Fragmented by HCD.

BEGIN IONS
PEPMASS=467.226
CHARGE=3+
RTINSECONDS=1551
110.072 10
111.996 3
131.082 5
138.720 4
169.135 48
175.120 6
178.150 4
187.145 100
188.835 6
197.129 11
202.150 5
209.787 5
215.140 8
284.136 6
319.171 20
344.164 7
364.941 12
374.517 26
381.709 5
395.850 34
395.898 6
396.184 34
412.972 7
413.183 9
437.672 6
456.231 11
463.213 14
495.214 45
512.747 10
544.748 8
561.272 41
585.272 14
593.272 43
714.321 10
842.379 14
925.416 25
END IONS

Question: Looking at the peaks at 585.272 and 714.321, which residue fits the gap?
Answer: The gap comes to 129.049. The residue that fits is glutamate (E), residue mass 129.043.

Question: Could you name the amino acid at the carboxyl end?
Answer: R = arginine.

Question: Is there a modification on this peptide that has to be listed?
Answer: Yes. Reportable: oxidation on M5.

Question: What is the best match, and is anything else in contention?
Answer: TLPVM[+15.9949]QEEHGSR, 99%

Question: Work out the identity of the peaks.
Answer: 110.07: H immonium | 175.12: y1 | 187.15: a2 | 197.13: b2-18 | 215.14: b2 | 284.14: y5-18^2 | 319.17: y3 | 344.16: PVM[+15.9949] internal | 395.85: y10^3 | 396.18: y10^3 isotope | 413.18: y7-17^2 | 456.23: y4 | 463.21: y8-64^2 | 495.21: y8^2 | 512.75: y9-64^2 | 544.75: y9^2 | 561.27: y10-64^2 | 585.27: y5 | 593.27: y10^2 | 714.32: y6 | 842.38: y7 | 925.42: y8-64